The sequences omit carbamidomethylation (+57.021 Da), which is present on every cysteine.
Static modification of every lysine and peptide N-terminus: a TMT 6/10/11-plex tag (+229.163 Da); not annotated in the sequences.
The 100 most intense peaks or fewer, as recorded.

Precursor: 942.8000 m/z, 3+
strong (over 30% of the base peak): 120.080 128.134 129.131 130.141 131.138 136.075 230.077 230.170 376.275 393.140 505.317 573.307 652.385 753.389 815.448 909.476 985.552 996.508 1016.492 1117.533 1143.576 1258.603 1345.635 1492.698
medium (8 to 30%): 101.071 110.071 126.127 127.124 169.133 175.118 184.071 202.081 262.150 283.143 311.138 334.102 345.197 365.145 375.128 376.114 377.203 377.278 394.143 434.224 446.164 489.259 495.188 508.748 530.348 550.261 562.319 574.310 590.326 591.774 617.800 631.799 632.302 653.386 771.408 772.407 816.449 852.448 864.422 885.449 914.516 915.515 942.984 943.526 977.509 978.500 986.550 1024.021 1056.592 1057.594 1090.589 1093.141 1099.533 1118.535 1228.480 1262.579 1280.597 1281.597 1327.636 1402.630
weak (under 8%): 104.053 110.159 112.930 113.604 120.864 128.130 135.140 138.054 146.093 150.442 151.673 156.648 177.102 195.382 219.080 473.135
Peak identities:
y_1 +K	376.275
y_2 +E	505.317
y_3 +F	652.385
y_4 +Y	815.448
y_5 +V	914.516
y_6 +A	985.552
y_7 +A	1056.592
b_1 +D	345.197
b_3 +LD	573.307
b_5 +PT	771.408
b_6 +N	885.449
b_7 +M	1016.492
b_8 +T	1117.533
b_9 +Y	1280.597
b_5-H2O	753.389
b_8-H2O	1099.533
b_9-H2O	1262.579
YF-CO internal	283.143
YF internal	311.138
imm Q	101.071
imm M	104.053
imm F	120.080
imm Y	136.075
tag ion	230.170
reporter	126.127
reporter	127.124
reporter	128.130
reporter	128.134
reporter	129.131
reporter	130.141
reporter	131.138
y_1 isotope	377.278
b_3 isotope	574.310
y_3 isotope	653.386
b_5 isotope	772.407
y_4 isotope	816.449
y_5 isotope	915.515
y_6 isotope	986.550
y_7 isotope	1057.594
b_8 isotope	1118.535
b_9 isotope	1281.597
What it could be:
  DLDPTNMTYM[Oxidation]TNQAAVYFEK | 99%
Formula: C119[13C]8H194N26[15N]2O40S2; Precursor error: +4.4 ppm; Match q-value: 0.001; Observed mass: 2825.378 Da; Residues the ladder does not order: L2-D3, P4-T5, M10-Q13

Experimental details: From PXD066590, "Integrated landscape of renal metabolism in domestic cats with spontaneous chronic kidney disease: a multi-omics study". Taxon: Felis catus. Sample details: material: kidney cortex. The protease used was trypsin. The mass spectrometer was Orbitrap Fusion Lumos.